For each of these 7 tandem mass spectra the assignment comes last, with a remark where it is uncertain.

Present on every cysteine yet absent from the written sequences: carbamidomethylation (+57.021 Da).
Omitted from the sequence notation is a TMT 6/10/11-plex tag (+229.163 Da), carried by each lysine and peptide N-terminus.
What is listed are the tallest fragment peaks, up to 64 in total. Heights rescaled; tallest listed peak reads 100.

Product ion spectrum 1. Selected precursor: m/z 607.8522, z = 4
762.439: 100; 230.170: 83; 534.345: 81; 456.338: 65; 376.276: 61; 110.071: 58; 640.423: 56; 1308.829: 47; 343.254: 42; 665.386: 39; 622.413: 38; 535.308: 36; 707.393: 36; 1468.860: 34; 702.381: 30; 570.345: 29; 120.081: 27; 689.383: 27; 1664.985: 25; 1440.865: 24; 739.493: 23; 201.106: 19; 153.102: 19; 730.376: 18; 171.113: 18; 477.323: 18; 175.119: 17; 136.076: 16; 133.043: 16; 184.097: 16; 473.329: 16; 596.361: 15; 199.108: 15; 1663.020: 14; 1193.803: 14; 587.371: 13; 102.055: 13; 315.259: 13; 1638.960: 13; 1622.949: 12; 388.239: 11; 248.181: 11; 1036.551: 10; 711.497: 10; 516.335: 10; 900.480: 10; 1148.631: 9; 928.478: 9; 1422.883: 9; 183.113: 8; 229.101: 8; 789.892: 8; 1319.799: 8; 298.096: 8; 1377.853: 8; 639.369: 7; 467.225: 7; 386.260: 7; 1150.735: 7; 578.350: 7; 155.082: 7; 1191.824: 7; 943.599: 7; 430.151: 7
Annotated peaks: 376.276 = y1; 477.323 = y2; 534.345 = y3; 665.386 = y4; 762.439 = y5; 343.254 = b1; 456.338 = b2; 640.423 = b4; 739.493 = b5; 1193.803 = b7; 1308.829 = b8; 1468.860 = b9; 516.335 = y3-H2O; 622.413 = b4-H2O; 315.259 = a1; 711.497 = a5; 1440.865 = a9; 171.113 = int PT-CO; 199.108 = int PT; 201.106 = int PM-CO; 229.101 = int PM; 570.345 = int PKD; 730.376 = int PKDC; 928.478 = int PKDCPT; 133.043 = immonium C(cam); 230.170 = tag ion
Plausible peptides:
1. ILPSVPKDCPTPMGTK: near certain
Elemental formula: C100[13C]12H189N22[15N]3O29S2 | Bonds covered: 12 of 15 | Protein match: Prostaglandin G/H synthase 1 (PTGS1, P23219) | Species: Homo sapiens

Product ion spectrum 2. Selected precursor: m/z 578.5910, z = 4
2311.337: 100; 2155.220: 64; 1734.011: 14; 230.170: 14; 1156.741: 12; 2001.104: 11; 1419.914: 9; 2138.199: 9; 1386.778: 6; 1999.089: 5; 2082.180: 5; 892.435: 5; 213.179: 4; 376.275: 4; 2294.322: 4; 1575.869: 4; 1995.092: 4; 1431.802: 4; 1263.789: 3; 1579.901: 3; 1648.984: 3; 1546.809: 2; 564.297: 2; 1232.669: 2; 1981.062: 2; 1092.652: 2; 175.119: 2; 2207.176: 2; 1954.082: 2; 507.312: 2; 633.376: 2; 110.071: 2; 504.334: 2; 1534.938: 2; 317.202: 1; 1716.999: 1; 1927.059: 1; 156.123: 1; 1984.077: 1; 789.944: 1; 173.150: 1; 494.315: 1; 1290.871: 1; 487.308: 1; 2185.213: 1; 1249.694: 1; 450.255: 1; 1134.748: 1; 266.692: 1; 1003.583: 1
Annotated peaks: 376.275 = y1; 1290.871 = y5; 1419.914 = y6; 1534.938 = y7; 1648.984 = y8; 450.255 = b2; 564.297 = b3; 892.435 = b6; 487.308 = y2-H2O; 2311.337 = precursor; 230.170 = tag ion
Plausible peptides:
1. GYNVNDEKAKEK: very likely
Elemental formula: C91[13C]16H175N21[15N]4O30 | Bonds covered: 7 of 11 | Protein match: Brain acid soluble protein 1 (BASP1, P80723) | Species: Homo sapiens

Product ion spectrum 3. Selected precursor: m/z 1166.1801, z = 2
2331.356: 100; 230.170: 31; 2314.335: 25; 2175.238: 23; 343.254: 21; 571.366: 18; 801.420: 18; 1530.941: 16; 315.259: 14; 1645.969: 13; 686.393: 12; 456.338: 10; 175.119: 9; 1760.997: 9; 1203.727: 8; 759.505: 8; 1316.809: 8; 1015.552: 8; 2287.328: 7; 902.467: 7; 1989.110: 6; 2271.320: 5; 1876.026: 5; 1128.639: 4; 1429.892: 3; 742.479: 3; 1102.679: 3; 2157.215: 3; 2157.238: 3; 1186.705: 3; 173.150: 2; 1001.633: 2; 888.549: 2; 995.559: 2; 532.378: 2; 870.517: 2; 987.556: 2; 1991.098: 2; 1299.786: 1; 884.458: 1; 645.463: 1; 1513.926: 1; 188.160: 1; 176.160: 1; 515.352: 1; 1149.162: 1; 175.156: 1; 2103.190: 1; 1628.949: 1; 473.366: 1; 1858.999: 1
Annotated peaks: 175.119 = y1; 532.378 = y2; 645.463 = y3; 759.505 = y4; 888.549 = y5; 1001.633 = y6; 1102.679 = y7; 1203.727 = y8; 1316.809 = y9; 1429.892 = y10; 1530.941 = y11; 1645.969 = y12; 1760.997 = y13; 1876.026 = y14; 1989.110 = y15; 343.254 = b1; 456.338 = b2; 571.366 = b3; 686.393 = b4; 801.420 = b5; 902.467 = b6; 1015.552 = b7; 1128.639 = b8; 2157.238 = b15; 515.352 = y2-NH3; 742.479 = y4-NH3; 1186.705 = y8-NH3; 1299.786 = y9-NH3; 1513.926 = y11-NH3; 1628.949 = y12-NH3; 1858.999 = y14-NH3; 884.458 = b6-H2O; 315.259 = a1; 987.556 = a7; 2331.356 = precursor; 230.170 = tag ion
Plausible peptides:
1. ILDDDTIITTLENLKR: near certain
Elemental formula: C97[13C]8H181N23[15N]2O33 | Bonds covered: 15 of 15 | Protein match: Cytoplasmic dynein 1 heavy chain 1 (DYNC1H1, Q14204) | Species: Homo sapiens

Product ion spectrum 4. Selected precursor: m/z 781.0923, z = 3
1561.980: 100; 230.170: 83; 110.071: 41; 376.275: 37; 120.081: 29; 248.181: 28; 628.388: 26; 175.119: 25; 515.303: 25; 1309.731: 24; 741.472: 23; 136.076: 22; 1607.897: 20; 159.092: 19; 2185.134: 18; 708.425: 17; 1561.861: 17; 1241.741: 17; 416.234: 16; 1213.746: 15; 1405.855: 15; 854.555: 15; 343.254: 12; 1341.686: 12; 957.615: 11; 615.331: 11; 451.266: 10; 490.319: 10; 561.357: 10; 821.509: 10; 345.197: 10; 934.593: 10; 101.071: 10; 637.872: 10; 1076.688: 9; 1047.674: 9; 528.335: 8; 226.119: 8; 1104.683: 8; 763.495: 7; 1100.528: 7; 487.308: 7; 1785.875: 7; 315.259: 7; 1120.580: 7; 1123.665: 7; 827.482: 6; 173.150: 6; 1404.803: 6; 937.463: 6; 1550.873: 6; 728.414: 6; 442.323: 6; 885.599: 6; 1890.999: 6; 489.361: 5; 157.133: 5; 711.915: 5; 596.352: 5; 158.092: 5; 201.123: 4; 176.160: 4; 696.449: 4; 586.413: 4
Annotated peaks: 175.119 = y1; 451.266 = y3; 937.463 = y7; 1100.528 = y8; 343.254 = b1; 957.615 = b4; 1104.683 = b5; 1241.741 = b6; 1404.803 = b7; 1890.999 = b11; 158.092 = y1-NH3; 315.259 = a1; 1076.688 = a5; 1213.746 = a6; 101.071 = immonium Q; 110.071 = immonium H; 120.081 = immonium F; 136.076 = immonium Y; 230.170 = tag ion
Plausible peptides:
1. LKQEFHYIEEDLYR: near certain
Elemental formula: C103[13C]8H167N23[15N]2O30 | Bonds covered: 7 of 13 | Protein match: Golgin subfamily A member 5 (GOLGA5, Q8TBA6) | Species: Homo sapiens

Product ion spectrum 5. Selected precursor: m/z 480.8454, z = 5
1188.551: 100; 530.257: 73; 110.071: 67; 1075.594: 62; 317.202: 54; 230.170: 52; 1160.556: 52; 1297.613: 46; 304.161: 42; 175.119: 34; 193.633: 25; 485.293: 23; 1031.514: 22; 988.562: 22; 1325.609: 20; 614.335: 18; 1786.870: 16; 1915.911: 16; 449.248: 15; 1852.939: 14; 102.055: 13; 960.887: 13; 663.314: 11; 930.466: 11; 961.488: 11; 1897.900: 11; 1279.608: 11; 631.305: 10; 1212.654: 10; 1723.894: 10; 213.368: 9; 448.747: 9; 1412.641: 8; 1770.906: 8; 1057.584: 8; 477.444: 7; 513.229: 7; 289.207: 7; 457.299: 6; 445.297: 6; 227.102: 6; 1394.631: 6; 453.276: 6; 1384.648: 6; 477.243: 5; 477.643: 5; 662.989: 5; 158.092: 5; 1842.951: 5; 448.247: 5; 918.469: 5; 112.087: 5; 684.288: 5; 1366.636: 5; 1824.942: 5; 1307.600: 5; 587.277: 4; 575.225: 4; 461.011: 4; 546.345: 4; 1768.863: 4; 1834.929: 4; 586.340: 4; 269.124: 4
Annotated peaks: 175.119 = y1; 304.161 = y2; 530.257 = y4; 631.305 = y5; 988.562 = y6; 1075.594 = y7; 1212.654 = y8; 1786.870 = y12; 1915.911 = y13; 662.989 = y14³⁺; 317.202 = b1; 485.293 = b3; 614.335 = b4; 930.466 = b6; 1188.551 = b8; 1325.609 = b9; 663.314 = b9²⁺; 1412.641 = b10; 158.092 = y1-NH3; 513.229 = y4-NH3; 1057.584 = y7-H2O; 1768.863 = y12-H2O; 1897.900 = y13-H2O; 1307.600 = b9-H2O; 1394.631 = b10-H2O; 1852.939 = b12-H2O; 289.207 = a1; 457.299 = a3; 586.340 = a4; 1160.556 = a8; 1297.613 = a9; 1384.648 = a10; 477.243 = precursor-H2O⁵⁺; 477.444 = precursor-NH3⁵⁺; 227.102 = int PE; 445.297 = int SK; 546.345 = int SKT; 575.225 = int ECRE; 102.055 = immonium E; 110.071 = immonium H; 112.087 = immonium R-NH3; 230.170 = tag ion; 477.643 = precursor-NH3⁵⁺ M+1
Plausible peptides:
1. SPAECREEHSKTPEER: near certain
Elemental formula: C93[13C]8H164N28[15N]2O35S | Bonds covered: 12 of 15 | Protein match: 182 kDa tankyrase-1-binding protein (TNKS1BP1, Q9C0C2) | Species: Homo sapiens

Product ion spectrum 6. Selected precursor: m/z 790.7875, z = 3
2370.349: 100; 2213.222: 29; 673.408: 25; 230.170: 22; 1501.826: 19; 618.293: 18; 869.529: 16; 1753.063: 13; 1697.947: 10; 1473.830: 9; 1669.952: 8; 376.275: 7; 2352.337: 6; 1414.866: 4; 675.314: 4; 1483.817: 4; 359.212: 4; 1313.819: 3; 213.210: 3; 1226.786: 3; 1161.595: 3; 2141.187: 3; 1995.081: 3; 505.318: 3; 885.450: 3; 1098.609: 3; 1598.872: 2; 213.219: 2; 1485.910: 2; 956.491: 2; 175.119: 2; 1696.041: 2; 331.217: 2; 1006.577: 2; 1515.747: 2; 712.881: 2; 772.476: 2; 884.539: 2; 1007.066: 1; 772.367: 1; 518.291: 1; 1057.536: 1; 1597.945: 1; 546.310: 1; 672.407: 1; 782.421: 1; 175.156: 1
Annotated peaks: 376.275 = y1; 505.318 = y2; 673.408 = y4; 772.476 = y5; 869.529 = y6; 1226.786 = y7; 1313.819 = y8; 1414.866 = y9; 1485.910 = y10; 1696.041 = y12; 1753.063 = y13; 1006.577 = y16²⁺; 359.212 = b1; 618.293 = b4; 675.314 = b5; 772.367 = b6; 885.450 = b7; 956.491 = b8; 1057.536 = b9; 1501.826 = b11; 1598.872 = b12; 1697.947 = b13; 1995.081 = b16; 1483.817 = b11-H2O; 331.217 = a1; 1473.830 = a11; 1669.952 = a13; 2370.349 = precursor; 230.170 = tag ion
Plausible peptides:
1. EGSDGPLATSKPVPAEK: near certain
Elemental formula: C96[13C]12H179N22[15N]3O33 | Bonds covered: 13 of 16 | Protein match: Signal recognition particle receptor subunit alpha (SRPRA, P08240) | Species: Homo sapiens

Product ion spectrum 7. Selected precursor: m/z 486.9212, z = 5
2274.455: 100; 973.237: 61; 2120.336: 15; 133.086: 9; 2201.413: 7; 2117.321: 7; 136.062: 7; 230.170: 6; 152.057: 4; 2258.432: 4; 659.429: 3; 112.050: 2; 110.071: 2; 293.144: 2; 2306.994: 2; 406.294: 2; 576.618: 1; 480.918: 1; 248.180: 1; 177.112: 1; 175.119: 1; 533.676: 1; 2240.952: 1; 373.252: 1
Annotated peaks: 659.429 = y4; 373.252 = b3²⁺; 230.170 = tag ion
Plausible peptides:
1. AKSPSQKKPVSK: toss-up

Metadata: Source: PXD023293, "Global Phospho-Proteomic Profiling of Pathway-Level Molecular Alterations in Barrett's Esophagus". Sample origin: Homo sapiens. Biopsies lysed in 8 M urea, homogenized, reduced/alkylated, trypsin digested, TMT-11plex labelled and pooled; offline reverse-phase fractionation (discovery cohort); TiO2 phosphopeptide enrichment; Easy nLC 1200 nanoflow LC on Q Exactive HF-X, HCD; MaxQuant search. Proteolysis: trypsin. The instrument in this experiment was Q Exactive HF-X. Processing: isotope clusters collapsed and converted to charge 1; other peaks left as measured.